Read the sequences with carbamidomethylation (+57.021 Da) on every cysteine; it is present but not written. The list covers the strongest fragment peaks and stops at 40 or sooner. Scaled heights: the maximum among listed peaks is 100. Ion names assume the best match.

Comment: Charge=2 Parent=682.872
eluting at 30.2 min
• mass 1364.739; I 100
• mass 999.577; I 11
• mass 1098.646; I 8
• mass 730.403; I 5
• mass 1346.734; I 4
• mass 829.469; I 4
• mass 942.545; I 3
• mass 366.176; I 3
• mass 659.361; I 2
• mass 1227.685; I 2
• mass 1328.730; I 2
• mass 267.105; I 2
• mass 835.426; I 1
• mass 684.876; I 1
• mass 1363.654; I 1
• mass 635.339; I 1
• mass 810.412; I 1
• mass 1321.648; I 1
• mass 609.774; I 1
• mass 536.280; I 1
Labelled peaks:
y5 659.361
y6 730.403
y7 829.469
y8 942.545
y9 999.577
y10 1098.646
y11 1227.685
b2 267.105
b3 366.176
b5 536.280
b6 635.339
b8 835.426
p 1364.739
Proposed sequence: HEVGLVAEELLR (prob. 0.99)
Mods: none | Chemical formula: C60H101N17O19 | Theoretical neutral mass: 1363.7460 Da | Cleavages seen: 8 of 11 | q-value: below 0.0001 | Source protein: AAA+ ATPase domain-containing protein (PDIGIT_LOCUS6185, A0A9W4UD28) | Organism: Periconia digitata | Observed mass: 1363.729 Da | Order taken from the database: E9-R12

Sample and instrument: The sample comes from Periconia digitata. The sample: strain: Y3 (CNCM I-4278); material: mycelium. Proteolysis was carried out with trypsin. The instrument was timsTOF Pro.